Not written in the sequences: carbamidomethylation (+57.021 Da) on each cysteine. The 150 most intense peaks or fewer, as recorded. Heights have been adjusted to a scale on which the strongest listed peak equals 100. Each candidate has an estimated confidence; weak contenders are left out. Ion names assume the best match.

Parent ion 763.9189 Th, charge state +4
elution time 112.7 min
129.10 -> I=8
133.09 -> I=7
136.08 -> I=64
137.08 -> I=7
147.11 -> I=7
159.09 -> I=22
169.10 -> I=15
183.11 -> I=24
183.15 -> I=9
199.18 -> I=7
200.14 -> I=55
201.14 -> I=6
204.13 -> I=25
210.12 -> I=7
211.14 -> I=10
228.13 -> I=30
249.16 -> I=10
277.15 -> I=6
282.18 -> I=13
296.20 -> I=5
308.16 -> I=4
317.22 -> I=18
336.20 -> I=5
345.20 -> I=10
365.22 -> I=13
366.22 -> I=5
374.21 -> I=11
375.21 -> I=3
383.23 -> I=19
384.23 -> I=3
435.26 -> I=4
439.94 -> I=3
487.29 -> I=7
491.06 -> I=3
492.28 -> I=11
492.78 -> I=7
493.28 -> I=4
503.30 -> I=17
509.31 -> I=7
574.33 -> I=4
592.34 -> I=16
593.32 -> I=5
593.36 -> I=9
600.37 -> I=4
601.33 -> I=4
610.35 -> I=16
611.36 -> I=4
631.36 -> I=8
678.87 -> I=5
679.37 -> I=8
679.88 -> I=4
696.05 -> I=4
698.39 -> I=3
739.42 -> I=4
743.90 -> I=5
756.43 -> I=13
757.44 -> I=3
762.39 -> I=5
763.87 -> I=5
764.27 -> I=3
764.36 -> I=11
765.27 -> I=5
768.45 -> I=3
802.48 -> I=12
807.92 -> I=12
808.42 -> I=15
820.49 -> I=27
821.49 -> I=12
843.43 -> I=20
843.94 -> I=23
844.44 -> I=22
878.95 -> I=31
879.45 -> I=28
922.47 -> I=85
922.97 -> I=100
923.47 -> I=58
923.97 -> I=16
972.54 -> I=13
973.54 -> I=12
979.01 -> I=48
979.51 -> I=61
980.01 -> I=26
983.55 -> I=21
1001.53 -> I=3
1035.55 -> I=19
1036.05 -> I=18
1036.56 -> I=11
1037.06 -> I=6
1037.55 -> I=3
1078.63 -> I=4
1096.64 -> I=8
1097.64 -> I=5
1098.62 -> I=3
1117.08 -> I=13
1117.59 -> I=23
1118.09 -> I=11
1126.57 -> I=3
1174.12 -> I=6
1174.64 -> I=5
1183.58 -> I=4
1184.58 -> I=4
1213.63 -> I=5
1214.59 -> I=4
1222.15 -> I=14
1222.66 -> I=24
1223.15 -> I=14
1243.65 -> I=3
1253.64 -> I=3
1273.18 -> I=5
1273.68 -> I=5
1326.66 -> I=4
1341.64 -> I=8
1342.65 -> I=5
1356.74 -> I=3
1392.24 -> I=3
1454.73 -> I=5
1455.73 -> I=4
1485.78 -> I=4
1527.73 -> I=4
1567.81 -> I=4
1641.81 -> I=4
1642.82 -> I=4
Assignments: 147.11 -> y1 +K; 204.13 -> y2 +G; 317.22 -> y3 +L; 503.30 -> y4 +W; 631.36 -> y5 +Q; 972.54 -> y8 +PLM; 1243.65 -> y10 +RD; 1356.74 -> y11 +I; 678.87 -> y11++; 1485.78 -> y12 +E; 807.92 -> y13++ +E; 843.43 -> y14++ +A; 878.95 -> y15++ +A; 922.47 -> y16++ +S; 979.01 -> y17++ +L; 1035.55 -> y18++ +L; 1117.08 -> y19++ +Y; 1222.15 -> y21++ +PL; 228.13 -> b2 +QV; 509.31 -> b5 +PAL; 610.35 -> b6 +T; 820.49 -> b8 +PL; 983.55 -> b9 +Y; 1096.64 -> b10 +L; 129.10 -> y1-H2O; 1213.63 -> y21-NH3++; 210.12 -> b2-H2O; 308.16 -> b3-NH3; 492.28 -> b5-NH3; 592.34 -> b6-H2O; 593.32 -> b6-NH3; 802.48 -> b8-H2O; 1078.63 -> b10-H2O; 200.14 -> a2; 169.10 -> PA internal; 183.15 -> PL-CO internal; 211.14 -> PL internal; 249.16 -> LY-CO internal; 277.15 -> LY internal; 282.18 -> PAL internal; 374.21 -> PLY internal; 383.23 -> PALT internal; 487.29 -> PLYL internal; 593.36 -> PALTPL internal; 600.37 -> PLYLL internal; 136.08 -> immonium Y; 159.09 -> immonium W; 137.08 -> immonium Y iso1; 201.14 -> a2 iso1; 375.21 -> PLY internal iso1; 384.23 -> PALT internal iso1; 611.36 -> b6 iso1; 679.37 -> y11++ iso1; 679.88 -> y11++ iso2; 808.42 -> y13++ iso1; 821.49 -> b8 iso1; 843.94 -> y14++ iso1; 844.44 -> y14++ iso2; 879.45 -> y15++ iso1; 922.97 -> y16++ iso1; 923.47 -> y16++ iso2; 923.97 -> y16++ iso3; 973.54 -> y8 iso1; 979.51 -> y17++ iso1; 980.01 -> y17++ iso2; 1036.05 -> y18++ iso1; 1036.56 -> y18++ iso2; 1037.06 -> y18++ iso3; 1097.64 -> b10 iso1; 1117.59 -> y19++ iso1; 1118.09 -> y19++ iso2; 1222.66 -> y21++ iso1; 1223.15 -> y21++ iso2
Best match: QVPALTPLYLLSAAEEIRDPLMQWLGK
ID confidence: confident, 99%
Modifications: none
Monoisotopic mass: 3051.6467 Da
Precursor error: -0.1 ppm
Backbone bonds with an ion: 19 of 26
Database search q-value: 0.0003
Protein's organism: Homo sapiens

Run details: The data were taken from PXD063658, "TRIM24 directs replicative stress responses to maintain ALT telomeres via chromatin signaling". Sampled organism(s): Homo sapiens. The study develops BLOCK-ID, a proximity-biotinylation proteomic method to identify proteins at stressed replication forks, and uses BioID of TRIM24 to study its role in ALT telomere maintenance in human cells. Biotinylated proteins are captured on streptavidin beads and identified by LC-MS/MS. Sample details: material: cells; extract: streptavidin pull-down of biotinylated proteins. Enzyme used for proteolysis: trypsin. Instrument: Orbitrap Fusion Lumos; fragmentation: HCD.